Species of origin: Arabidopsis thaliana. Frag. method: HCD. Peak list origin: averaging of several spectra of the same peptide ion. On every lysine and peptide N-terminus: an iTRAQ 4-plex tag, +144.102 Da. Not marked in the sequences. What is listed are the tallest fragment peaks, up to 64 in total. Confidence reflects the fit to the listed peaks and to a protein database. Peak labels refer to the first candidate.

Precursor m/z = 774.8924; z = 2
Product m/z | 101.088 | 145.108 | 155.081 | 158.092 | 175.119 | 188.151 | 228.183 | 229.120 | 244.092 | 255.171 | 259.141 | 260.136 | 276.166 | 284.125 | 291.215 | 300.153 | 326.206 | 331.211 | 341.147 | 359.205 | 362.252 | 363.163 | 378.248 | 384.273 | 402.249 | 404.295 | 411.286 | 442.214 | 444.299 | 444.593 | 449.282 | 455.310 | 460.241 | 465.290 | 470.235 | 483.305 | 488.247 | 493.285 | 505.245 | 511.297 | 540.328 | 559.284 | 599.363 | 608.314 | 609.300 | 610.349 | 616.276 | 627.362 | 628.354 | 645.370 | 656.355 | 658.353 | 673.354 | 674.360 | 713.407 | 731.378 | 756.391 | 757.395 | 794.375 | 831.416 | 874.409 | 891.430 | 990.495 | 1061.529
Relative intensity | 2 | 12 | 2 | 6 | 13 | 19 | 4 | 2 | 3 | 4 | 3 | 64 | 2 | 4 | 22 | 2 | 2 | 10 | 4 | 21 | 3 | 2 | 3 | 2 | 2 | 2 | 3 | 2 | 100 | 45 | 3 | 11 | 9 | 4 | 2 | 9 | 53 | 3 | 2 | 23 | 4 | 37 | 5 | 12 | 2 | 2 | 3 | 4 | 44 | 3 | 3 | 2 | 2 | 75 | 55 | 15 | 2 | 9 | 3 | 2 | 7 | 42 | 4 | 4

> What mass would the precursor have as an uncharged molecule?
The expression (m/z − 1.00728) × 2 evaluates to 1547.770 Da.

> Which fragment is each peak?
145.108 whole tag, 158.092 y1-17, 175.119 y1, 244.092 internal GEG, 259.141 y2-17, 260.136 b1, 276.166 y2, 284.125 internal PGE, 300.153 internal VEA, 331.211 a2, 341.147 internal PGEG, 359.205 b2, 470.235 b3-18, 488.247 b3, 559.284 b4, 608.314 y5, 616.276 internal PGEGFQ, 658.353 b5, 794.375 y7, 874.409 y8-17, 891.430 y8, 990.495 y9, 1061.529 y10

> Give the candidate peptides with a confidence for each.
1. DVEAVPGEGFQTR [confident]

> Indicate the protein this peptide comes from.
Aquaporin PIP2-1 (PIP2-1, P43286), residues 4 to 16.

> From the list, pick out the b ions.
b1, b2, b3, b4 and b5.